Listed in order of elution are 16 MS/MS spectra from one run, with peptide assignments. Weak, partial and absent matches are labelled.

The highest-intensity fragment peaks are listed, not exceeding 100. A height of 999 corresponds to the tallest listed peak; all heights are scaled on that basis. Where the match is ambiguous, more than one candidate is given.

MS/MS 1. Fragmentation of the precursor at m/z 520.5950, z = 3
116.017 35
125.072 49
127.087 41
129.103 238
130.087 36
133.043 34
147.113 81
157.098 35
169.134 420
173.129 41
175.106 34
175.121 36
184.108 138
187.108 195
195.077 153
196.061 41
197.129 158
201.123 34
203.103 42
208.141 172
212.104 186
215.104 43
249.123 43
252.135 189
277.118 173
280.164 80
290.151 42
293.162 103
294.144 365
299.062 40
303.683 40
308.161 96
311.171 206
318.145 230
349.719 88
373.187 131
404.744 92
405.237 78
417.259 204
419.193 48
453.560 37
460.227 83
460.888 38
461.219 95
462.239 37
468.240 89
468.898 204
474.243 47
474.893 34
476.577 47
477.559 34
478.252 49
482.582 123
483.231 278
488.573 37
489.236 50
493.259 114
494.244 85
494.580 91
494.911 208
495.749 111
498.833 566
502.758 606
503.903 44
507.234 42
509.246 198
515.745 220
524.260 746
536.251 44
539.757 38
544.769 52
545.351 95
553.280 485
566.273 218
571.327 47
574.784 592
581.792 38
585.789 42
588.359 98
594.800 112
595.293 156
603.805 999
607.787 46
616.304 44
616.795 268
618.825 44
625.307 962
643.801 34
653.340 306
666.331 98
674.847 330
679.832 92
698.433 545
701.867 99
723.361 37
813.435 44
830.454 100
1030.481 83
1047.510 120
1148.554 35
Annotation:
m/z 147.113: y1 +K
m/z 417.259: y3 +NR
m/z 588.359: y4 +K[Carbamyl]
m/z 830.454: y6 +NQ
m/z 495.749: y7^2 +C[Carbamidomethyl]
m/z 1047.510: y8 +G
m/z 524.260: y8^2
m/z 1148.554: y9 +T
m/z 574.784: y9^2
m/z 625.307: y10^2 +T
m/z 674.847: y11^2 +V
m/z 723.361: y12^2 +P
m/z 482.582: y12^3
m/z 212.104: b2 +NP
m/z 311.171: b3 +V
m/z 129.103: y1-H2O
m/z 130.087: y1-NH3
m/z 571.327: y4-NH3
m/z 813.435: y6-NH3
m/z 1030.481: y8-NH3
m/z 515.745: y8-NH3^2
m/z 566.273: y9-NH3^2
m/z 616.304: y10-H2O^2
m/z 616.795: y10-NH3^2
m/z 666.331: y11-NH3^2
m/z 195.077: b2-NH3
m/z 293.162: b3-H2O
m/z 294.144: b3-NH3
m/z 184.108: a2
m/z 133.043: imm. C(cam)
Likeliest peptide: NPVTTGC[Carbamidomethyl]NQK[Carbamyl]NRK
Certainty: highly likely, 90%
Precursor mass error: -0.2 ppm | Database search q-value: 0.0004

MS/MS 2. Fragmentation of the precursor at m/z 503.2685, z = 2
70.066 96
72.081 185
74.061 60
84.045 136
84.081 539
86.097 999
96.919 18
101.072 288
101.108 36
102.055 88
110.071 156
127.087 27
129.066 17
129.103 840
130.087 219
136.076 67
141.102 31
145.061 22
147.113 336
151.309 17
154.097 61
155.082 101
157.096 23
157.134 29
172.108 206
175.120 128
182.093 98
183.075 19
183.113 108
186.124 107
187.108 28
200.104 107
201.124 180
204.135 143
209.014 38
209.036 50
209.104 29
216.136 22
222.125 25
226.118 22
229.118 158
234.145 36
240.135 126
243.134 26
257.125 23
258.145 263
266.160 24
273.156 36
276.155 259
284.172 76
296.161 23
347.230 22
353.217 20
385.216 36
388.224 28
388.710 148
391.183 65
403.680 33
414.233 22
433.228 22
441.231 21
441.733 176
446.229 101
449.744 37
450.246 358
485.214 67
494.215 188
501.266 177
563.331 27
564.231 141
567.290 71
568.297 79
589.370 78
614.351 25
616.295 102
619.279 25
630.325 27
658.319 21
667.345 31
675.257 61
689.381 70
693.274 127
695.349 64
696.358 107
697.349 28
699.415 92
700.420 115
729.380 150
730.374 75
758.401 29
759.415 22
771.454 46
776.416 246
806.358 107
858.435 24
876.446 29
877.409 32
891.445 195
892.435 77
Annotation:
m/z 147.113: y1 +K
m/z 276.155: y2 +E
m/z 391.183: y3 +D
m/z 689.381: y6 +GKI
m/z 776.416: y7 +S
m/z 388.710: y7^2
m/z 891.445: y8 +D
m/z 446.229: y8^2
m/z 229.118: b2 +LD
m/z 501.266: b5 +SGK
m/z 614.351: b6 +I
m/z 729.380: b7 +D
m/z 129.103: y1-H2O
m/z 130.087: y1-NH3
m/z 258.145: y2-H2O
m/z 758.401: y7-H2O
m/z 201.124: a2
m/z 273.156: internal-SGK
m/z 414.233: internal-GKID
m/z 84.045: imm. E-H2O
m/z 84.081: imm. K-NH3
m/z 86.097: imm. L/I
m/z 101.108: imm. K
m/z 102.055: imm. E
Likeliest peptide: LDSGKIDEK picked at isotope +1
Certainty: almost certain, 99%
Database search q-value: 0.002

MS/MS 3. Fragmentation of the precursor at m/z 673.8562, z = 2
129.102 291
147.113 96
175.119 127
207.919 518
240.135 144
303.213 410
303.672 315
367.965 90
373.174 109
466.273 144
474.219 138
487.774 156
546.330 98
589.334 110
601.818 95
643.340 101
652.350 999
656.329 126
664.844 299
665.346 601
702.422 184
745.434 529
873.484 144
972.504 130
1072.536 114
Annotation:
m/z 147.113: y1 +K
m/z 303.213: y2 +R
m/z 589.334: y4 +K[Carbamyl]D
m/z 745.434: y6 +GV
m/z 873.484: y7 +Q
m/z 487.774: y8^2 +T
m/z 601.818: y10^2 +LD
m/z 373.174: b4
m/z 474.219: b5 +T
m/z 129.102: y1-H2O
m/z 1072.536: y9-NH3
m/z 240.135: b3-H2O
m/z 664.844: p-H2O^2
m/z 665.346: p-NH3^2
Likeliest peptide: GSLDTQGVK[Carbamyl]DRK
Certainty: highly likely, 90%
Precursor mass error: +2.1 ppm | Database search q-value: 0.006

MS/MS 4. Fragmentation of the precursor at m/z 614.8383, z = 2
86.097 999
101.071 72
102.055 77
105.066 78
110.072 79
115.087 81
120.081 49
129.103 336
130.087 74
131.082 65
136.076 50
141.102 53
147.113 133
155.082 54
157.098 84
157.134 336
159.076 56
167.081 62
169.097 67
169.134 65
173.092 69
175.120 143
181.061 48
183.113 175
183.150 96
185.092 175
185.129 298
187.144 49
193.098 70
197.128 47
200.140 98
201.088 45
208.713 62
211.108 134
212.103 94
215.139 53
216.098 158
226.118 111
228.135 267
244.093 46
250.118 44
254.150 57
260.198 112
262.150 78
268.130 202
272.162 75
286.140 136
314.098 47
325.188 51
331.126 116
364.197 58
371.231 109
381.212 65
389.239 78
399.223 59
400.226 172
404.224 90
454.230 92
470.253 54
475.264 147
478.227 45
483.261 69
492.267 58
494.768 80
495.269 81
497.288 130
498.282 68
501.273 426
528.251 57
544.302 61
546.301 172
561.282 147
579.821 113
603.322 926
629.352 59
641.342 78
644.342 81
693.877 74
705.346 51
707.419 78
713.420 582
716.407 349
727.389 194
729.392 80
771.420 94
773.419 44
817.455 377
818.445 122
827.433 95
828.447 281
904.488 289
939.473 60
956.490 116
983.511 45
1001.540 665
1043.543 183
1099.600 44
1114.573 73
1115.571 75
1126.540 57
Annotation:
m/z 147.113: y1 +K
m/z 260.198: y2 +L
m/z 389.239: y3 +E
m/z 713.420: y6 +PNI
m/z 828.447: y7 +D
m/z 956.490: y8 +Q
m/z 1043.543: y9 +S
m/z 1114.573: y10 +A
m/z 185.129: b2 +LA
m/z 272.162: b3 +S
m/z 400.226: b4 +Q
m/z 129.103: y1-H2O
m/z 130.087: y1-NH3
m/z 371.231: y3-H2O
m/z 939.473: y8-NH3
m/z 254.150: b3-H2O
m/z 157.134: a2
m/z 325.188: internal-PNI
m/z 331.126: internal-SQD
m/z 454.230: internal-PNIE
m/z 86.097: imm. L/I
m/z 101.071: imm. Q
m/z 102.055: imm. E
m/z 1115.571: y10 13C
Likeliest peptide: LASQDPNIELK picked at isotope +1
Certainty: almost certain, 99%
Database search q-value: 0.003

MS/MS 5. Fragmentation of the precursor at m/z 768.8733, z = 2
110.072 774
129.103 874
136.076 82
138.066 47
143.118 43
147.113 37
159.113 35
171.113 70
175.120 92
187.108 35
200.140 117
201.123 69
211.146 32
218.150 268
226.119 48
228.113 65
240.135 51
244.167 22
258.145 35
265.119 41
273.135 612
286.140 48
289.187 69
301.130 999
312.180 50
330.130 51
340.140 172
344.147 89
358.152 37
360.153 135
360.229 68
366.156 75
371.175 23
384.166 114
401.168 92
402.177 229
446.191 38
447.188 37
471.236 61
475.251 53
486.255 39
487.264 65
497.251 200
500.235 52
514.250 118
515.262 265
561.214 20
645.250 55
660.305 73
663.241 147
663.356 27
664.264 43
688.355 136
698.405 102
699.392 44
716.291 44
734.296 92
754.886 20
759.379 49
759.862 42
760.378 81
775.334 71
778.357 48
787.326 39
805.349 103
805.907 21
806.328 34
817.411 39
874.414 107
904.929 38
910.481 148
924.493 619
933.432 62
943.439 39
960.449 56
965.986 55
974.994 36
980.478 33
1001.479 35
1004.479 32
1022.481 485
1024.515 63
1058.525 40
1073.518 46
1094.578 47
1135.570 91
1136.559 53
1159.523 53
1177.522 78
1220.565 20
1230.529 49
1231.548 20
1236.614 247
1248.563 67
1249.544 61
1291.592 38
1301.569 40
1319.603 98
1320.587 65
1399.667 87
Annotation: none made
Likeliest peptide: unidentified

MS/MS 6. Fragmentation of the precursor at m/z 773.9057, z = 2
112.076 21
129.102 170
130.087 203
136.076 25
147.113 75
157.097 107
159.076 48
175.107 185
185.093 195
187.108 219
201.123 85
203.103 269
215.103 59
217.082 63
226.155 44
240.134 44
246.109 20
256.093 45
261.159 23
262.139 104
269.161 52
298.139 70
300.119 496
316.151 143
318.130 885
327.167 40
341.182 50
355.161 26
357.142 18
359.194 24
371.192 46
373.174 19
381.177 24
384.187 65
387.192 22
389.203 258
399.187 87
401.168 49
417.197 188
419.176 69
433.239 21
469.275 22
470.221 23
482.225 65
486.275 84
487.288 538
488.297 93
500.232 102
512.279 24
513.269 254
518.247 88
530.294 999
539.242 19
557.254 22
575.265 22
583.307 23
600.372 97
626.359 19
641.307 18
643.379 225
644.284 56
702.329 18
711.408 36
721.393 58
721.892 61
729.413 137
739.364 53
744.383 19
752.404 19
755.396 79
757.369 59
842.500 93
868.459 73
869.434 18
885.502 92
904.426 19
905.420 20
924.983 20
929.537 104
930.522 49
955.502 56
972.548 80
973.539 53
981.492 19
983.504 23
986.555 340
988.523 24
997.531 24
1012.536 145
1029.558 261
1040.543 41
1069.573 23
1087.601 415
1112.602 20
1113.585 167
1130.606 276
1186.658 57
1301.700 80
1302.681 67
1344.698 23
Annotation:
m/z 147.113: y1 +K
m/z 262.139: y2 +D
m/z 433.239: y3 +K[Carbamyl]
m/z 530.294: y4 +P
m/z 643.379: y5 +L
m/z 885.502: y7 +IE
m/z 1029.558: y9 +GS
m/z 1130.606: y10 +T
m/z 1344.698: y12 +DV
m/z 203.103: b2 +TT
m/z 318.130: b3 +D
m/z 417.197: b4 +V
m/z 518.247: b5 +T
m/z 575.265: b6 +G
m/z 904.426: b9 +SIE
m/z 129.102: y1-H2O
m/z 130.087: y1-NH3
m/z 512.279: y4-H2O
m/z 513.269: y4-NH3
m/z 755.396: y6-NH3
m/z 955.502: y8-NH3
m/z 1012.536: y9-NH3
m/z 1112.602: y10-H2O
m/z 1113.585: y10-NH3
m/z 185.093: b2-H2O
m/z 300.119: b3-H2O
m/z 399.187: b4-H2O
m/z 500.232: b5-H2O
m/z 557.254: b6-H2O
m/z 644.284: b7-H2O
m/z 757.369: b8-H2O
m/z 175.107: a2
m/z 389.203: a4
m/z 159.076: internal-TG
m/z 187.108: internal-DV-CO
m/z 201.123: internal-VT
m/z 215.103: internal-DV
m/z 217.082: internal-TD
m/z 246.109: internal-TGS
m/z 269.161: internal-PK[Carbamyl]
m/z 298.139: internal-TDV-H2O
m/z 316.151: internal-TDV
m/z 359.194: internal-TGSI
m/z 373.174: internal-DVTG
m/z 384.187: internal-PK[Carbamyl]D
Likeliest peptide: TTDVTGSIELPK[Carbamyl]DK
Certainty: highly likely, 90%
Precursor mass error: +5.3 ppm | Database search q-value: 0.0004

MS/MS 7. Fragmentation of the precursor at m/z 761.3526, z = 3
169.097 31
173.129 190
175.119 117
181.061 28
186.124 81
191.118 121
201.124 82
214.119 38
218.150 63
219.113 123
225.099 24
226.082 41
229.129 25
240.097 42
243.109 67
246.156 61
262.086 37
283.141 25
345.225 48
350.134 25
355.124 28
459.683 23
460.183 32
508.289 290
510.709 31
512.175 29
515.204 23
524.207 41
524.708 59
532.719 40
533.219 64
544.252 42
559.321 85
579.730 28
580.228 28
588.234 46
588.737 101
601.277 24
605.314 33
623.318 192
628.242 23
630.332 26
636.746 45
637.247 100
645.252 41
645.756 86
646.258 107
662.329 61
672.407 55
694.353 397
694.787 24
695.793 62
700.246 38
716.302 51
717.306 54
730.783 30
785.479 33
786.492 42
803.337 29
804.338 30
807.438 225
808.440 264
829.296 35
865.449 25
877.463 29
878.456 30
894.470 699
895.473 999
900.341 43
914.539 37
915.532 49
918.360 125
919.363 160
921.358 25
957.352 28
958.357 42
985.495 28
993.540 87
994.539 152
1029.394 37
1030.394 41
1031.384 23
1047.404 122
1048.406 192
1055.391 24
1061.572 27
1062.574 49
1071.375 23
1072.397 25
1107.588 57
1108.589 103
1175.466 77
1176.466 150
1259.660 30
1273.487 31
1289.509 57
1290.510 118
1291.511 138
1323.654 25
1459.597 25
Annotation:
m/z 175.119: y1 +R
m/z 246.156: y2 +A
m/z 345.225: y3 +V
m/z 508.289: y4 +Y
m/z 623.318: y5 +D
m/z 694.353: y6 +A
m/z 807.438: y7 +L
m/z 219.113: b2 +FA
m/z 544.252: b5 +STH
m/z 601.277: b6 +G
m/z 716.302: b7 +D
m/z 229.129: y2-NH3
m/z 191.118: a2
m/z 350.134: internal-ADY
m/z 717.306: b7 13C
m/z 808.440: y7 13C
Likeliest peptide: FASTHGDTDEQDVALADYVAR picked at isotope +1
Certainty: highly likely, 95%
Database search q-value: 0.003

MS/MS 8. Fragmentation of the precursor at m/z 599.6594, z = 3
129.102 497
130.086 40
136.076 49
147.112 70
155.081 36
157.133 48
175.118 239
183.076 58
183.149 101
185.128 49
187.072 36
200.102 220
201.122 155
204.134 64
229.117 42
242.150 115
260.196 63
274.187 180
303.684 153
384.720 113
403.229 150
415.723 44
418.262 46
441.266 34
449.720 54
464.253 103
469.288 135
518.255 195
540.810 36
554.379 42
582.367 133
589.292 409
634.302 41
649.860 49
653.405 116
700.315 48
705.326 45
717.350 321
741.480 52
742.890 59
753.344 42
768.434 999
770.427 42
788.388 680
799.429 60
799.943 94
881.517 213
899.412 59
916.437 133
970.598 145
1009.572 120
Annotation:
m/z 175.118: y1 +R
m/z 274.187: y2 +V
m/z 403.229: y3 +E
m/z 518.255: y4 +D
m/z 589.292: y5 +A
m/z 717.350: y6 +Q
m/z 788.388: y7 +A
m/z 916.437: y8 +Q
m/z 582.367: b5
m/z 653.405: b6 +A
m/z 768.434: b7 +D
m/z 384.720: b7^2
m/z 881.517: b8 +L
m/z 441.266: b8^2
m/z 1009.572: b9 +Q
m/z 540.810: b10^2 +A
m/z 700.315: y6-NH3
m/z 899.412: y8-NH3
m/z 449.720: y8-H2O^2
m/z 157.133: internal-IA-CO
m/z 185.128: internal-IA
m/z 187.072: internal-AD
m/z 200.102: internal-AQ
m/z 201.122: internal-DL-CO
m/z 229.117: internal-DL
m/z 242.150: internal-QI
Likeliest peptide: [Formyl]-LKAQIADLQAQADEVR
Certainty: more likely than not, 70%

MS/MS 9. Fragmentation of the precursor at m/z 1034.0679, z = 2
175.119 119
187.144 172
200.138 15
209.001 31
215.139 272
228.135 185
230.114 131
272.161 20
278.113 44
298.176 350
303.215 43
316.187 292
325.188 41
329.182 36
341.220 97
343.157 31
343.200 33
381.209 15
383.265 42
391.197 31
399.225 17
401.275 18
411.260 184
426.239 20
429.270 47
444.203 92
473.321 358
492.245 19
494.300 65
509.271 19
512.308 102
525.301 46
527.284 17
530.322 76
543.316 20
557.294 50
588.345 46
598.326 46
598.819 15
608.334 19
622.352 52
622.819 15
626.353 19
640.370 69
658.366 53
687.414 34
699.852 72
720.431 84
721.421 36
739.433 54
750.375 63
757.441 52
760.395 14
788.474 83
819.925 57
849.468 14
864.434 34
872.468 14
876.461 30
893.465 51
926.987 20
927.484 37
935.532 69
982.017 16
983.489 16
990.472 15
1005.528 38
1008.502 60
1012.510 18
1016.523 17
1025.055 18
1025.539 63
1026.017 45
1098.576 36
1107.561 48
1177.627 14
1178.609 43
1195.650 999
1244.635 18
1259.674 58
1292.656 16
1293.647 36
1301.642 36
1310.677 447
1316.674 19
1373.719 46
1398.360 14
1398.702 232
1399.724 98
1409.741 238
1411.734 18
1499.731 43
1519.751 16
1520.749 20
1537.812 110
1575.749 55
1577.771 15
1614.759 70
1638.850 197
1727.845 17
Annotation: none made
Likeliest peptide: none found

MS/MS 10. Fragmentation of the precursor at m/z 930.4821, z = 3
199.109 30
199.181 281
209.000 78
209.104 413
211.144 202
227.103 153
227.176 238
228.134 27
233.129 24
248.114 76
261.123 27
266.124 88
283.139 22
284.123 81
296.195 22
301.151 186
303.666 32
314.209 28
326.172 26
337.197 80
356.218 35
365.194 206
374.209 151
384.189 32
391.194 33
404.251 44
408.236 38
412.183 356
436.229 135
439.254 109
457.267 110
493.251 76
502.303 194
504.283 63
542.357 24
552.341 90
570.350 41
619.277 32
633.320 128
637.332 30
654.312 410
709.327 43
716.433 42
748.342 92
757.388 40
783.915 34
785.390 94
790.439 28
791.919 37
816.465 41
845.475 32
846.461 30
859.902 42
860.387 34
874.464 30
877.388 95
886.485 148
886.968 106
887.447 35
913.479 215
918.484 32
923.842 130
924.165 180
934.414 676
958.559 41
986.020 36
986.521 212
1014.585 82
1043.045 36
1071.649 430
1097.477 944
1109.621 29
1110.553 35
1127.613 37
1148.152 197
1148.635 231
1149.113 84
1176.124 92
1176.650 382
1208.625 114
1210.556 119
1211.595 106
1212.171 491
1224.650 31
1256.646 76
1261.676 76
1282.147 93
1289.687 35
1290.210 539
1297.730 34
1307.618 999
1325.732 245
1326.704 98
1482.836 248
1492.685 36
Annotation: none made
Likeliest peptide: unknown

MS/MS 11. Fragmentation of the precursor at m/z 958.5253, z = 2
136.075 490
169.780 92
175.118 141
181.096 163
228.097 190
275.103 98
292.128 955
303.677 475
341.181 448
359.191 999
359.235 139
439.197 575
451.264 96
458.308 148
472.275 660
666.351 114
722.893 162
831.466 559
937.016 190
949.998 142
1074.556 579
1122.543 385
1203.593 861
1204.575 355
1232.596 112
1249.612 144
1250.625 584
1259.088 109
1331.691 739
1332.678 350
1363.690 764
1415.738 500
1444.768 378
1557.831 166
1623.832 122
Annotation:
m/z 175.118: y1 +R
m/z 359.235: y3 +AI
m/z 458.308: y4 +V
m/z 831.466: y7 +PFE
m/z 1074.556: y9 +NE
m/z 1203.593: y10 +E
m/z 1331.691: y11 +K
m/z 666.351: y11^2
m/z 1444.768: y12 +L
m/z 722.893: y12^2
m/z 359.191: b3 +[Carbamyl]-TTI
m/z 472.275: b4 +L
m/z 1557.831: b13
m/z 228.097: b2-H2O
m/z 341.181: b3-H2O
m/z 949.998: p-NH3^2
Likeliest peptide: [Carbamyl]-TTILLKENEPFEVAIR
Certainty: highly likely, 85%
Precursor mass error: -2.8 ppm | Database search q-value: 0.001

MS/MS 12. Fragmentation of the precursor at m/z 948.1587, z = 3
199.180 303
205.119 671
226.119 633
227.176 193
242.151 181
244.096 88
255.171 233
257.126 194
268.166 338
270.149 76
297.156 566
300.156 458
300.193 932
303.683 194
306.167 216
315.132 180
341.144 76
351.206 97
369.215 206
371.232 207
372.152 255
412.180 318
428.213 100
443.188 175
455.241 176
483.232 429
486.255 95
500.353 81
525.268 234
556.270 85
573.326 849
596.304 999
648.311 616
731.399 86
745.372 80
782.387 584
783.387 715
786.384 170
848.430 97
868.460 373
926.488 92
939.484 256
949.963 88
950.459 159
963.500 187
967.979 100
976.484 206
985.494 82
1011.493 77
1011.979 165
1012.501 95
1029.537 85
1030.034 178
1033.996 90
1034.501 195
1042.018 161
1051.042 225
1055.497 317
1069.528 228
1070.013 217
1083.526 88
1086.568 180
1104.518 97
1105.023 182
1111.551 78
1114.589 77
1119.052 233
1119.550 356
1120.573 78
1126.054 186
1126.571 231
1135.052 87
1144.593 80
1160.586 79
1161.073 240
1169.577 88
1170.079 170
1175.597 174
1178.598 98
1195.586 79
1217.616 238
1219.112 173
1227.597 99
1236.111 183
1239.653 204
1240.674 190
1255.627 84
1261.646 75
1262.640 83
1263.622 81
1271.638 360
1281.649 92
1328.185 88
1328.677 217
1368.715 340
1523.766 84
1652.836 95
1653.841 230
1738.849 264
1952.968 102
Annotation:
m/z 205.119: y2 +SV
m/z 306.167: y3 +T
m/z 573.326: y6 +PAV
m/z 731.399: y8 +GT
m/z 868.460: y9 +H
m/z 1144.593: y11 +YI
m/z 1281.649: y12 +H
m/z 1523.766: y14 +LE
m/z 1738.849: y16 +SQ
m/z 926.488: y17^2 +I
m/z 1114.589: y20^2 +QFT
m/z 1178.598: y21^2 +Q
m/z 1236.111: y22^2 +D
m/z 1271.638: y23^2 +A
m/z 1328.185: y24^2 +I
m/z 300.193: b3 +SVI
m/z 371.232: b4 +A
m/z 486.255: b5 +D
m/z 1135.052: b20^2
m/z 1219.112: b22^2 +PA
m/z 1126.571: y11-H2O
m/z 1042.018: y19-NH3^2
m/z 1169.577: y21-H2O^2
m/z 1170.079: y21-NH3^2
m/z 1227.597: y22-NH3^2
m/z 1262.640: y23-H2O^2
m/z 1368.715: y25-H2O^2
m/z 596.304: b6-H2O
m/z 1086.568: b10-NH3
m/z 1126.054: b20-H2O^2
m/z 268.166: internal-PAV
m/z 300.156: internal-IAD
m/z 315.132: internal-ADQ
m/z 369.215: internal-TPAV
m/z 372.152: internal-DQQ
m/z 428.213: internal-IADQ
m/z 443.188: internal-ADQQ
m/z 1328.677: y24^2 13C
Likeliest peptide: SVIADQQFTISQLEHYIHGTPAVTSV picked at isotope +1
Certainty: almost certain, 99%
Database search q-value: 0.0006

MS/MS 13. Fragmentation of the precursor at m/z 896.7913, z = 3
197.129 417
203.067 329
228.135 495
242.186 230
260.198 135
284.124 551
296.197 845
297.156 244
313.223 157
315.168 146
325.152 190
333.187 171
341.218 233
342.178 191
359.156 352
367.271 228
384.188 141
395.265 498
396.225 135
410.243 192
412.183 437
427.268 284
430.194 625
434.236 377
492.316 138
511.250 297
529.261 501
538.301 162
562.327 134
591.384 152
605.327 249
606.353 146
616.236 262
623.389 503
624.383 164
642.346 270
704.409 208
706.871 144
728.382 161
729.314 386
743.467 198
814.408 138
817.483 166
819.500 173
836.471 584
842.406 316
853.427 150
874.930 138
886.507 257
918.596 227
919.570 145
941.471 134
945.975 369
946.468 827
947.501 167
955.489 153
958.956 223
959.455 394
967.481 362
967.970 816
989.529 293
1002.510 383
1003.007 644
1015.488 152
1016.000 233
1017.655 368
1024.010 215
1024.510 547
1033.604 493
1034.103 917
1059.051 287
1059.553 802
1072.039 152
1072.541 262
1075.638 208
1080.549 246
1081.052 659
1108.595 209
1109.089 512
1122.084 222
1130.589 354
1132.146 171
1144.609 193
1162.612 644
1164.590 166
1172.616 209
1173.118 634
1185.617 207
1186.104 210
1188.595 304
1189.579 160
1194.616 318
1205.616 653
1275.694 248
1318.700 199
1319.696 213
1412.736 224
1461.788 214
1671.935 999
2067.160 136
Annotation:
m/z 333.187: y3 +TGR
m/z 434.236: y4 +T
m/z 605.327: y5 +K[Carbamyl]
m/z 704.409: y6 +V
m/z 817.483: y7 +I
m/z 989.529: y9 +GD
m/z 1205.616: y11 +SE
m/z 1318.700: y12 +I
m/z 728.382: y13^2 +H
m/z 967.481: y17^2
m/z 1024.010: y18^2 +L
m/z 1080.549: y19^2 +I
m/z 203.067: b2 +DS
m/z 359.156: b4 +VG
m/z 430.194: b5 +A
m/z 529.261: b6 +V
m/z 642.346: b7 +I
m/z 1188.595: y11-NH3
m/z 958.956: y17-NH3^2
m/z 1015.488: y18-NH3^2
m/z 1072.039: y19-NH3^2
m/z 1185.617: y22-NH3^2
m/z 284.124: b3-H2O
m/z 412.183: b5-H2O
m/z 511.250: b6-H2O
m/z 228.135: internal-VGA
m/z 315.168: internal-SVGA
m/z 341.218: internal-GAVI
m/z 959.455: y17-NH3^2 13C
m/z 1072.541: y19-NH3^2 13C
m/z 1319.696: y12 13C
Likeliest peptide: DSVGAVILGEYEHISEGDIVK[Carbamyl]TTGR
Certainty: highly likely, 85%
Precursor mass error: +4.4 ppm | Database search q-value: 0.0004

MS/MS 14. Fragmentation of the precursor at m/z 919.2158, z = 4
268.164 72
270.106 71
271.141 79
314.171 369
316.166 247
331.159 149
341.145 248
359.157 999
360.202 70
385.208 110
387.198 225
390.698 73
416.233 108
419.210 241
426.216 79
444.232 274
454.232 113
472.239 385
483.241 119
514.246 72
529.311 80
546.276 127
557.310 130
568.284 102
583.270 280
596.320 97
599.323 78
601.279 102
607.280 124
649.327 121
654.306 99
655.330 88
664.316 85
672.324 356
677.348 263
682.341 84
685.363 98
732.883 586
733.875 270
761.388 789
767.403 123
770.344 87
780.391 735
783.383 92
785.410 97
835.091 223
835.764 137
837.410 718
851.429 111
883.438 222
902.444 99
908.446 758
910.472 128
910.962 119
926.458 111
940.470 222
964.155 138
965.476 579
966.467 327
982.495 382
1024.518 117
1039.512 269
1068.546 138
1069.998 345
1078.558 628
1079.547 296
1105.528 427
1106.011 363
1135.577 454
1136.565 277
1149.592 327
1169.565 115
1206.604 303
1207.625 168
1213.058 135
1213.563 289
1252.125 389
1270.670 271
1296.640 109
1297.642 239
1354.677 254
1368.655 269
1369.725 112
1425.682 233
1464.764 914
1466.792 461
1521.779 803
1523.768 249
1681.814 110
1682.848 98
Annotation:
m/z 360.202: y3 +NAR
m/z 546.276: y4 +W
m/z 837.410: y6 +PH[Carbamidomethyl]
m/z 419.210: y6^2
m/z 908.446: y7 +A
m/z 965.476: y8 +G
m/z 483.241: y8^2
m/z 1078.558: y9 +L
m/z 1135.577: y10 +G
m/z 568.284: y10^2
m/z 1206.604: y11 +A
m/z 677.348: y12^2 +F
m/z 1521.779: y14 +PA
m/z 761.388: y14^2
m/z 1252.125: y23^2
m/z 835.091: y23^3
m/z 359.157: b4
m/z 472.239: b5 +I
m/z 601.279: b6 +E
m/z 672.324: b7 +A
m/z 785.410: b8 +L
m/z 940.470: y17-NH3^2
m/z 341.145: b4-H2O
m/z 454.232: b5-H2O
m/z 583.270: b6-H2O
m/z 654.306: b7-H2O
m/z 767.403: b8-H2O
m/z 331.159: a4
m/z 268.164: internal-VPA
m/z 314.171: internal-AEI
m/z 316.166: internal-PAF
m/z 385.208: internal-AAEI
m/z 557.310: internal-PAFAGL
m/z 607.280: internal-PHTDGV
Likeliest peptide: SAAEIEALAESVPHTDGVYLVPAFAGLGAPH[Carbamidomethyl]WNAR
Certainty: less likely, 35%

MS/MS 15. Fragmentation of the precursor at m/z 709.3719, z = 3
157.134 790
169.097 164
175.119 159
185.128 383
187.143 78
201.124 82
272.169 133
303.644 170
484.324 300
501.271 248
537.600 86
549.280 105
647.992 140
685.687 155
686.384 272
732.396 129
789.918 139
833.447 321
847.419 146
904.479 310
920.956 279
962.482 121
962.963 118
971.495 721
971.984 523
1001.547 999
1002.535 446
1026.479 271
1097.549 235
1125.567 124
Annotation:
m/z 175.119: y1 +R
m/z 272.169: y2 +P
m/z 484.324: y4 +VL
m/z 686.384: y6 +SD
m/z 833.447: y7 +F
m/z 904.479: y8 +A
m/z 1001.547: y9 +P
m/z 501.271: y9^2
m/z 789.918: y14^2
m/z 847.419: y15^2 +D
m/z 920.956: y16^2 +F
m/z 971.495: y17^2 +T
m/z 647.992: y17^3
m/z 685.687: y18^3 +L
m/z 185.128: b2 +AL
m/z 1026.479: b9
m/z 1125.567: b10 +V
m/z 962.482: y17-H2O^2
m/z 962.963: y17-NH3^2
m/z 157.134: a2
m/z 169.097: internal-PA
Likeliest peptide: ALTFDDVLLVPAFSDVLPR plus a potassium ion in place of a proton (+37.956 Da), site not determined
Certainty: highly likely, 90%

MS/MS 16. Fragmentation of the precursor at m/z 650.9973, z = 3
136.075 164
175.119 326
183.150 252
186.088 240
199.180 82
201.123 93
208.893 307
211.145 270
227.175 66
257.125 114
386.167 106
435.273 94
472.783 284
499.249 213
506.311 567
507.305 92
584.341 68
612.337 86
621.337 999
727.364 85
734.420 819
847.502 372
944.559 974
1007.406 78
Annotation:
m/z 175.119: y1 +R
m/z 435.273: y3 +FL
m/z 506.311: y4 +A
m/z 621.337: y5 +D
m/z 734.420: y6 +L
m/z 847.502: y7 +L
m/z 944.559: y8 +P
m/z 472.783: y8^2
m/z 186.088: b3 +AGG
m/z 183.150: internal-PL-CO
m/z 199.180: internal-LL-CO
m/z 211.145: internal-PL
m/z 227.175: internal-LL
Likeliest peptide: AGGSELLDC[Carbamidomethyl]TPLLDAFLR picked at isotope +3
Certainty: highly likely, 90%
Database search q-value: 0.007

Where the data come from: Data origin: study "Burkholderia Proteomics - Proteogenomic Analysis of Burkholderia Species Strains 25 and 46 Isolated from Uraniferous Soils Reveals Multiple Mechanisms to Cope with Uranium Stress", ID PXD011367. Source species: Burkholderia sp. H5.7(2011). Sample conditions: strain: SRS-46; genome: SAMN08567954; material: cells; treatment: untreated (no uranium); dose: 0 µM uranium; time: 1 day; medium: 4 M medium with 0.04% yeast extract. Proteins were digested with trypsin. Analysis was carried out on Q Exactive.